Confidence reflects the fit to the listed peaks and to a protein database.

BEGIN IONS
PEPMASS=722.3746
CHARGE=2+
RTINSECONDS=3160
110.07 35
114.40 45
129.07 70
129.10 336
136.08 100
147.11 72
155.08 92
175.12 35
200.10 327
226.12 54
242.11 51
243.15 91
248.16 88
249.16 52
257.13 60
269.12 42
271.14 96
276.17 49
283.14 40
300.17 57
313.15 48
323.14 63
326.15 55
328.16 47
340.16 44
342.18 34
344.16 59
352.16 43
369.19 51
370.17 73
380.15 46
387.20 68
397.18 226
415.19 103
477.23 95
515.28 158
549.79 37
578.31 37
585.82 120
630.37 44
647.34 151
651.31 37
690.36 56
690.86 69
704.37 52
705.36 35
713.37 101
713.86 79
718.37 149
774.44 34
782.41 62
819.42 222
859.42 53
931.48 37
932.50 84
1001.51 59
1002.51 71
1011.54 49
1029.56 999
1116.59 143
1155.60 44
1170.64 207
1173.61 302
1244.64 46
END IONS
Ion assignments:
129.07: b2+
129.10: y1-H2O+
147.11: y1+
200.10: b3+
242.11: internal-GSP
243.15: a4+
248.16: y2+
257.13: internal-GAAG
271.14: b4+
300.17: a5+
313.15: internal-AGSP
328.16: b5+
387.20: a6+
397.18: b6-H2O+
415.19: b6+
477.23: y4+
515.28: y10++
549.79: y11-H2O++
578.31: y12-H2O++
647.34: y6+
713.37: parent-H2O++
713.86: parent-NH3++
718.37: y7+
819.42: y8+
932.50: y9+
1011.54: y10-H2O+
1029.56: y10+
1116.59: y11+
1155.60: y12-H2O+
1173.61: y12+
1244.64: y13+
Proposed peptides:
1. AGAAGSPLTAGINDTK (confidence 99%)
Mods: none
Calculated mass: 1442.7365 Da
Precursor mass error: -1.3 ppm
Explained intensity: 69%
Bonds covered: 12 of 15
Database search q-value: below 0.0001
Neutral mass: 1442.735 Da

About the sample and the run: Proteins were digested with trypsin. Fragmentation: HCD; instrument: Orbitrap Exploris 480.